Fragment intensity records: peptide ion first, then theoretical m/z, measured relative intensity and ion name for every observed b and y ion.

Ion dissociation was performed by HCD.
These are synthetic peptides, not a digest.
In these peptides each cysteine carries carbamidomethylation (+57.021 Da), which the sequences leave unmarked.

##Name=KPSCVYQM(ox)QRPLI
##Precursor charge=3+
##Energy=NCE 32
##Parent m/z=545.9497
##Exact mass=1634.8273
(132.1019,45) [y1]
(157.0972,1) [b3(2+)]
(226.1550,19) [b2]
(237.1125,2) [b4(2+)]
(245.1860,6) [y2]
(286.6467,3) [b5(2+)]
(313.1870,3) [b3]
(342.2387,15) [y3]
(368.1783,5) [b6(2+)]
(387.2206,5) [y6(2+)]
(432.2076,16) [b7(2+)]
(451.2498,2) [y7(2+)]
(473.2177,27) [b4]
(498.3398,27) [y4]
(505.7253,3) [b8(2+)]
(532.7815,2) [y8(2+)]
(572.2861,100) [b5]
(626.3984,44) [y5]
(647.8052,29) [b10(2+)]
(735.3494,36) [b6]
(752.8736,34) [b12(2+)]
(754.3734,5) [y12(2+)]
(773.4338,41) [y6]
(863.4080,13) [b7]
(901.4924,13) [y7]
(1064.5558,2) [y8]
$$$$

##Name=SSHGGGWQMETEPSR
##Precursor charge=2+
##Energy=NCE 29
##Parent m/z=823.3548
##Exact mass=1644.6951
(175.1190,8) [y1]
(312.1302,28) [b3]
(359.2037,31) [y3]
(369.1517,11) [b4]
(426.1732,6) [b5]
(483.1946,8) [b6]
(488.2463,6) [y4]
(589.2940,14) [y5]
(669.2739,11) [b7]
(718.3366,11) [y6]
(736.3228,100) [y13(2+)]
(779.8388,11) [y14(2+)]
(797.3325,11) [b8]
(849.3771,17) [y7]
(928.3730,6) [b9]
(977.4357,17) [y8]
(1057.4156,6) [b10]
(1163.5150,8) [y9]
(1220.5365,11) [y10]
(1277.5579,22) [y11]
(1287.5059,8) [b12]
(1334.5793,53) [y12]
$$$$

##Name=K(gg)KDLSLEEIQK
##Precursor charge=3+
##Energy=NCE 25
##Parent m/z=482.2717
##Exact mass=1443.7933
(147.1128,13) [y1]
(259.1526,1) [y4(2+)]
(275.1714,11) [y2]
(300.1792,5) [b4(2+)]
(323.6740,6) [y5(2+)]
(343.6952,20) [b5(2+)]
(371.2401,2) [b2]
(380.2160,31) [y6(2+)]
(388.2554,16) [y3]
(400.2372,20) [b6(2+)]
(423.7320,7) [y7(2+)]
(464.7585,18) [b7(2+)]
(486.2671,5) [b3]
(517.2980,48) [y4]
(529.2798,14) [b8(2+)]
(585.8219,4) [b9(2+)]
(599.3511,16) [b4]
(601.8350,3) [y10(2+)]
(646.3406,100) [y5]
(649.8512,4) [b10(2+)]
(686.3832,36) [b5]
(759.4247,31) [y6]
(799.4672,10) [b6]
(846.4567,10) [y7]
(928.5098,2) [b7]
(1057.5524,3) [b8]
(1074.5677,1) [y9]
$$$$

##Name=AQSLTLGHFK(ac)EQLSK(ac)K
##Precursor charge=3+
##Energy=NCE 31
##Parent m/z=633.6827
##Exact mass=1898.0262
(147.1128,21) [y1]
(200.1030,53) [b2]
(287.1350,11) [b3]
(317.2183,21) [y2]
(404.2504,28) [y3]
(517.3344,9) [y4]
(614.8379,17) [y9(2+)]
(643.3486,25) [y10(2+)]
(645.3930,3) [y5]
(699.8906,18) [y11(2+)]
(750.4145,46) [y12(2+)]
(774.4356,13) [y6]
(806.9565,22) [y13(2+)]
(850.4725,100) [y14(2+)]
(944.5411,14) [y7]
(1091.6095,26) [y8]
(1228.6685,8) [y9]
(1285.6899,15) [y10]
$$$$

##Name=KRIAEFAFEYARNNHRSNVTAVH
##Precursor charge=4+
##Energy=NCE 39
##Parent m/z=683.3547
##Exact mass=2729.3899
(156.0768,100) [y1]
(255.1452,5) [y2]
(285.2033,4) [b2]
(326.1823,1) [y3]
(408.7400,2) [b7(2+)]
(482.2742,2) [b8(2+)]
(546.7955,2) [b9(2+)]
(598.3671,5) [b5]
(735.7068,3) [b18(3+)]
(741.8962,1) [b12(2+)]
(745.4355,2) [b6]
(798.9177,1) [b13(2+)]
(802.4122,5) [b20(3+)]
(816.4727,5) [b7]
(826.0912,2) [b21(3+)]
(855.9391,4) [b14(2+)]
(924.4686,4) [b15(2+)]
(963.5411,2) [b8]
(1092.5836,3) [b9]
$$$$